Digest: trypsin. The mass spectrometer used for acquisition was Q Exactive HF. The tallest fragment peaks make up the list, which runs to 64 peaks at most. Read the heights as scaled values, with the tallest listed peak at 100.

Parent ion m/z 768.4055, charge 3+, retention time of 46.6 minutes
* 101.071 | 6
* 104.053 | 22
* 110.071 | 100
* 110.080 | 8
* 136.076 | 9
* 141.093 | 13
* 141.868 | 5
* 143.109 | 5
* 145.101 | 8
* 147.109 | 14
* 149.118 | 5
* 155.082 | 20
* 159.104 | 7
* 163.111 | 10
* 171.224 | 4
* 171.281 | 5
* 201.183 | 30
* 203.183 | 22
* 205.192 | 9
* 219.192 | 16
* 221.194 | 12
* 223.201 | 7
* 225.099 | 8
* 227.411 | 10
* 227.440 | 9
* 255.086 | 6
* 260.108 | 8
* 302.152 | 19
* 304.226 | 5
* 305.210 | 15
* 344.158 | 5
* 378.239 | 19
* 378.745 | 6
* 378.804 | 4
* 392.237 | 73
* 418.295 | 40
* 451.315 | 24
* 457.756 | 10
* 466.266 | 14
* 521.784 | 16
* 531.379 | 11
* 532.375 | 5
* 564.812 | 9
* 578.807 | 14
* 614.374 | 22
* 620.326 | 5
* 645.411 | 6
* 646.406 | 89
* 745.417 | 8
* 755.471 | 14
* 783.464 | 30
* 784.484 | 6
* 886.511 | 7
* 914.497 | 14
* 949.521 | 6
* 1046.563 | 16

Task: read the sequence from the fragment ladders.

In neutral form, the 3+ precursor at m/z 768.4055 has a mass of 2302.195 Da.

In the y series, reading runs from the C-terminus and begins at water plus a proton (19.018):
y1 451.315: +432.297 = K(+304.21)
y2 614.374: +163.059 = Y
y3 745.417: +131.043 = M
y5 949.521: +204.104 = a gap (could be F + G, in either order)
y6 1046.563: +97.042 = P
From the last y ion up to MH+: 1256.64 = an unread stretch

The b ladder begins at 1.007 (a proton) and is read from the N-terminus:
b1 418.295: +417.288 = L/I with the terminal +304.21
b2 531.379: +113.084 = L/I
b3 646.406: +115.027 = D
b4 783.464: +137.058 = H
b5 914.497: +131.033 = M

b 914.497 plus y 1046.563 differs from the neutral mass plus two protons by 343.15 = an unread stretch

Reading, N- to C-terminus: [iTRAQ8plex]-LLDHM[343.15 Da]P[204.104 Da]MYK[iTRAQ8plex] (unresolved stretches are given as masses). Leu and Ile weigh the same, so both are written L.

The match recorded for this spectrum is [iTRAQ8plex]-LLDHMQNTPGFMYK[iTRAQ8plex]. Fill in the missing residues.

The gap of 343.15 is QNT, calculated 343.149.
The gap of 204.104 is GF, calculated 204.090.
The whole peptide comes to 2302.206 Da, against 2302.195 measured.

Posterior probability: 99%
Marked peaks: 101.071 [immonium Q], 104.053 [immonium M], 110.071 [immonium H], 136.076 [immonium Y], 155.082 [int. PG], 305.210 [intact tag], 344.158 [int. QNT], 392.237 [b4^2+], 418.295 [b1], 451.315 [y1], 457.756 [b5^2+], 521.784 [b6^2+], 531.379 [b2], 578.807 [b7^2+], 614.374 [y2], 620.326 [b8-H2O^2+], 646.406 [b3], 745.417 [y3], 755.471 [a4], 783.464 [b4], 886.511 [a5], 914.497 [b5], 949.521 [y5], 1046.563 [y6]